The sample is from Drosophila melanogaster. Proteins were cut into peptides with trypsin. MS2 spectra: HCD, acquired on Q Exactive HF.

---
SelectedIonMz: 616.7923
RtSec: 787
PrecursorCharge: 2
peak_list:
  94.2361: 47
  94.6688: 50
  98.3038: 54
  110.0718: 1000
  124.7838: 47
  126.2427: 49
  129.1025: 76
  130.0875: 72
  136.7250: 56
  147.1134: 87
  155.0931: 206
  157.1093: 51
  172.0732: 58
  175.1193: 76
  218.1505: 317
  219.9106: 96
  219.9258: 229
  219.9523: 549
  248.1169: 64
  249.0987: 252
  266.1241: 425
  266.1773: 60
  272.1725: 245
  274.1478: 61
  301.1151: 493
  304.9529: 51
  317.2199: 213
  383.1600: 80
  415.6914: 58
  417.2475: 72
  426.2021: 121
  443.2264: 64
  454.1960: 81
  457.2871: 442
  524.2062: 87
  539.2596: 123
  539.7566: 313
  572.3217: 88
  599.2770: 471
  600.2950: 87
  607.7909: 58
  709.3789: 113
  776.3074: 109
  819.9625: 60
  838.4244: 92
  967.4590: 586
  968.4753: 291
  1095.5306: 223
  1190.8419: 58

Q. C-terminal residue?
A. Arginine, written R.

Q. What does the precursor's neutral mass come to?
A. Mass (neutral) 1231.570 Da, computed as (m/z − 1.00728) × 2.

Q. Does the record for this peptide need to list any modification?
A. Yes: carbamidomethylation on K7.

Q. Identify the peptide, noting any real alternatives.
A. HQEEHDK(cam)PR
ID confidence: very likely, 90%

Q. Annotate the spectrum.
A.
  175.1193 y(1)
  272.1725 y(2)
  457.2871 y(3)
  572.3217 y(4)
  709.3789 y(5)
  838.4244 y(6)
  967.4590 y(7)
  1095.5306 y(8)
  266.1241 b(2)
  524.2062 b(4)
  776.3074 b(6)
  157.1093 y(1)-H2O
  539.2596 y(8)-H2O++
  539.7566 y(8)-NH3++
  248.1169 b(2)-H2O
  249.0987 b(2)-NH3
  607.7909 precursor-H2O++
  110.0718 immonium H

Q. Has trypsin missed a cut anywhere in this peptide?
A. Missed sites: 0.

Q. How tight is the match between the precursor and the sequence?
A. Theoretical m/z = 616.7920, thus error = +0.5 ppm.

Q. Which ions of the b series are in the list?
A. b2, b4 and b6.

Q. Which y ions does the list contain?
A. y1, y2, y3, y4, y5, y6, y7 and y8.